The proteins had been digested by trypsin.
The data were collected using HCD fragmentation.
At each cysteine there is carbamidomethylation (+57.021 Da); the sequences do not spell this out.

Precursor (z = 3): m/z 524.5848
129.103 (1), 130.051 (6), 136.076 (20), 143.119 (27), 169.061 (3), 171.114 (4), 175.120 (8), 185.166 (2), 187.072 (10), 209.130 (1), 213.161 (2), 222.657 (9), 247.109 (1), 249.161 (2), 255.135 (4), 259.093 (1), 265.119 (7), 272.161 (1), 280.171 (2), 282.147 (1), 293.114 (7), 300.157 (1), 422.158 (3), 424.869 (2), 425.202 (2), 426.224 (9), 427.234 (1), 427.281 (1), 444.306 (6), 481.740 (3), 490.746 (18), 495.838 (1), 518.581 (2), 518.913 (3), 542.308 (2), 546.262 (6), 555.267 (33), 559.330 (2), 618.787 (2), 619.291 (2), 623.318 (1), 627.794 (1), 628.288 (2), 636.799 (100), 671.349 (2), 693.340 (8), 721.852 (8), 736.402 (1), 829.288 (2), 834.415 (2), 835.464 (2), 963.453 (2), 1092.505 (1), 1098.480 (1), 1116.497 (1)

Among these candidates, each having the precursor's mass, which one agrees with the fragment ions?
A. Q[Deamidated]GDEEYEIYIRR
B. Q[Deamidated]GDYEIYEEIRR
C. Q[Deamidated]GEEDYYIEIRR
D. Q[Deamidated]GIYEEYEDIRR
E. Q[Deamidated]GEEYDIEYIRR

Result: D, Q[Deamidated]GIYEEYEDIRR. Looking at matched b and y ions, we get 6 for A, 6 for B, 6 for C, 13 for D and 7 for E.

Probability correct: 99%
Identified fragments: 136.076 immonium Y, 143.119 internal GI-CO, 169.061 b2-H2O, 171.114 internal GI, 175.120 y1, 187.072 b2, 222.657 y3++, 259.093 internal EE, 265.119 internal YE-CO, 272.161 a3, 280.171 y4++, 282.147 b3-H2O, 293.114 internal YE, 300.157 b3, 422.158 internal YEE, 424.869 y9+++, 425.202 y9+++ isotope, 426.224 y6++, 427.281 y3-NH3, 444.306 y3, 481.740 y7-H2O++, 490.746 y7++, 518.581 precursor-H2O+++, 518.913 precursor-NH3+++, 542.308 y4-NH3, 546.262 y8-H2O++, 555.267 y8++, 559.330 y4, 627.794 y9-H2O++, 628.288 y9-NH3++, 636.799 y9++, 671.349 y5-NH3, 693.340 y10++, 721.852 y11++, 834.415 y6-NH3, 963.453 y7-NH3, 1092.505 y8-NH3